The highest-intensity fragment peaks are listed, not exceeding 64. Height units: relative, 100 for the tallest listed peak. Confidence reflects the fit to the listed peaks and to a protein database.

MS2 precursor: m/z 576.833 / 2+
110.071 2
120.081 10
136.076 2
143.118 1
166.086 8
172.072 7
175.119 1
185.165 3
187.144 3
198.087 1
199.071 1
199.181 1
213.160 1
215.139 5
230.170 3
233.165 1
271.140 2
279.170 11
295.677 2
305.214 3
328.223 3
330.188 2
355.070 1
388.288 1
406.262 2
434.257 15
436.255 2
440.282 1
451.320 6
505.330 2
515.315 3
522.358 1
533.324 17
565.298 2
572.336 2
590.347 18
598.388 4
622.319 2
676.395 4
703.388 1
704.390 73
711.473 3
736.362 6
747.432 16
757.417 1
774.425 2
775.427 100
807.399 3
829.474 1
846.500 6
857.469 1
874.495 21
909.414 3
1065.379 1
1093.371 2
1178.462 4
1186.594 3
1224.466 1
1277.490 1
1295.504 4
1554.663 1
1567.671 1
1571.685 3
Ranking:
  (+304.21)-EVGNAVLF (confidence 0.99)
Molecular formula: C47[13C]7H86N10[15N]2O15; Calculated monoisotopic mass: 1151.6511 Da; Bonds covered: 7 of 7; Measured neutral mass: 1151.651 Da; Termini: one end was not made by the enzyme; Order not shown by the fragments: none
Assignments:
imm(F) 120.081
y(1) 166.086
int(GN) 172.072
int(VL-28) 185.165
int(VL) 213.160
int(VGN) 271.140
y(2) 279.170
intact tag 305.214
a(1) 406.262
b(1) 434.257
a(2) 505.330
b(2)-18 515.315
b(2) 533.324
b(3)-18 572.336
b(3) 590.347
a(4) 676.395
b(4) 704.390
a(5) 747.432
b(5)-18 757.417
b(5) 775.427
a(6) 846.500
b(6)-17 857.469
b(6) 874.495

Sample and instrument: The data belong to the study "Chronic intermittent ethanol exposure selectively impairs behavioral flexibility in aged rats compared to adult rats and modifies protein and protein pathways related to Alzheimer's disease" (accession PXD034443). The sample comes from Rattus norvegicus. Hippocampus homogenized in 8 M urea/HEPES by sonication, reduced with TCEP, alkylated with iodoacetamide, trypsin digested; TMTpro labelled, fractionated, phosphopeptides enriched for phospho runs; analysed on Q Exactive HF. The sample was digested using trypsin. The instrument was Q Exactive HF.